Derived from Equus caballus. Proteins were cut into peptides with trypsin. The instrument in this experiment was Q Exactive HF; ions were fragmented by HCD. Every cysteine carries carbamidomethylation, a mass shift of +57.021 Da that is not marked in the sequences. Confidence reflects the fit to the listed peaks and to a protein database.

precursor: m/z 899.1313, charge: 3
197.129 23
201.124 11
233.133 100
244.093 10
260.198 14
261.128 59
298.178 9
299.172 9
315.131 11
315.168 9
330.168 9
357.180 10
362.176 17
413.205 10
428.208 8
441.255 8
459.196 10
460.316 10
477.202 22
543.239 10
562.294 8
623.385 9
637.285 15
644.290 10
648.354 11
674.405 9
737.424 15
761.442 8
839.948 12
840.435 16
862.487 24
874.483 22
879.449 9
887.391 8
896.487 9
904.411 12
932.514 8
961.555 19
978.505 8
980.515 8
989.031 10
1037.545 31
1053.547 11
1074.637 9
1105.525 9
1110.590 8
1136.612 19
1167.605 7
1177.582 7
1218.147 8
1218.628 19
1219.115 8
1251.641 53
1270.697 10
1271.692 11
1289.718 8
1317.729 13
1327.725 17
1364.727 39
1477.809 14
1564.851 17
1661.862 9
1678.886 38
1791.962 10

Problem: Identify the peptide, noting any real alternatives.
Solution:
#1 M[+15.9949]LTDLENAINSLIDVYHNYSLLK [99%]

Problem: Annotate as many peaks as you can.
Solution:
* 197.129 = b_2-CH4SO
* 201.124 = int SL
* 233.133 = a_2
* 244.093 = int EN
* 260.198 = y_2
* 261.128 = b_2
* 298.178 = b_3-CH4SO
* 299.172 = int NAI
* 315.131 = int ENA
* 315.168 = int INS
* 330.168 = int LTD
* 357.180 = int LEN
* 362.176 = b_3
* 413.205 = b_4-CH4SO
* 459.196 = b_4-H2O
* 460.316 = y_4
* 477.202 = b_4
* 623.385 = y_5
* 737.424 = y_6
* 839.948 = y_14(2+)
* 874.483 = y_7
* 887.391 = b_8-NH3
* 896.487 = y_15(2+)
* 904.411 = b_8
* 980.515 = y_17-NH3(2+)
* 989.031 = y_17(2+)
* 1037.545 = y_8
* 1053.547 = y_18(2+)
* 1136.612 = y_9
* 1167.605 = y_20(2+)
* 1251.641 = y_10
* 1364.727 = y_11
* 1477.809 = y_12
* 1564.851 = y_13
* 1661.862 = y_14-NH3
* 1678.886 = y_14
* 1791.962 = y_15

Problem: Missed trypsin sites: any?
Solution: No missed sites.

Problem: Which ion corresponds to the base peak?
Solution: Peak at m/z 233.133, assigned a_2: the first 2 residues (ML), charge 1+, minus CO.

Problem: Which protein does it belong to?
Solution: Protein S100-A8 (A0A9L0R7M6), residues 143 to 165 (not unique: other genes encoding it, 1).

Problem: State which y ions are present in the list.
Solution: y2, y4, y5, y6, y7, y8, y9, y10, y11, y12, y13, y14, y15, y17, y18 and y20.